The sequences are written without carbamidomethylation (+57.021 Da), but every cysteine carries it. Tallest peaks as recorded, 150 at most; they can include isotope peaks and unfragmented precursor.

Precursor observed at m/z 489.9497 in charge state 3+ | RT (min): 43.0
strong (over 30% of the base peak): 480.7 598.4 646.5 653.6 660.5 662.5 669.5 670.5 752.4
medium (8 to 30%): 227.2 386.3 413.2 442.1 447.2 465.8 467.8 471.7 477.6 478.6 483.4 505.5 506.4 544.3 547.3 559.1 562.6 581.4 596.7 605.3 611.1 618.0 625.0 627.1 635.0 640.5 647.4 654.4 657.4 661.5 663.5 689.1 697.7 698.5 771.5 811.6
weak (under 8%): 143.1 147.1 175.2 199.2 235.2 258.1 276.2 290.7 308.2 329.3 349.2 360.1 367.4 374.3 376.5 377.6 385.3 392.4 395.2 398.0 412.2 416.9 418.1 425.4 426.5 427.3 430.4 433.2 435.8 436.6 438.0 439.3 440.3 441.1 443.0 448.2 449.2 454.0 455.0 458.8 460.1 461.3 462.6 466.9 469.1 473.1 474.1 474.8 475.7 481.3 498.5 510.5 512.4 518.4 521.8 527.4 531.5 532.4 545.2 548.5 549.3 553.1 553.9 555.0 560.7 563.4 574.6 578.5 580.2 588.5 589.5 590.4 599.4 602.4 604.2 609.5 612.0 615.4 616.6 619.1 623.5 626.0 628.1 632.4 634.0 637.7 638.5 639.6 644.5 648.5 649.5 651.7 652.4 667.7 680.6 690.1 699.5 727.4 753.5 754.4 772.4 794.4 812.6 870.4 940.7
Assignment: KAILTAVNIMHEK (confident, 99%)
PTMs: none
Molecular formula: C65H114N18O18S
Precursor mass error: -0.4 ppm
Bonds covered: 10 of 12
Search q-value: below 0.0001
Protein's organism: Staphylococcus aureus
Precursor neutral mass: 1466.827 Da
Order taken from the database: I3-T5
Explained peaks: y1+ (147.1), y2+ (276.2), y6++ or y10+++ (386.3), y3+ (413.2), y8++ (471.7), y4+ (544.3), y4+ isotope (545.2), b6+ (598.4), b6+ isotope (599.4), y11++ (635.0), y5+ (657.4), y12++ (670.5), y6+ (771.5), y6+ isotope (772.4), b8+ (811.6), b8+ isotope (812.6), y7+ (870.4)

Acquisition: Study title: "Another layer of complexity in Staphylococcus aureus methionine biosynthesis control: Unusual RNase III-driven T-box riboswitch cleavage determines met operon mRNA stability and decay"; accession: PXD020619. Sampled organism(s): Staphylococcus aureus subsp. aureus str. Newman. Conditions of this sample: strain: Newman; material: cells; medium: chemically defined medium without methionine; treatment: methionine addition after methionine deprivation; dose: 10 mM methionine; time: 240 min after methionine addition; method: Orbitrap Elite, label-free. Protein digestion was performed with trypsin. Acquired with CID fragmentation. Fragments were measured at unit resolution, so match them within 0.5 m/z.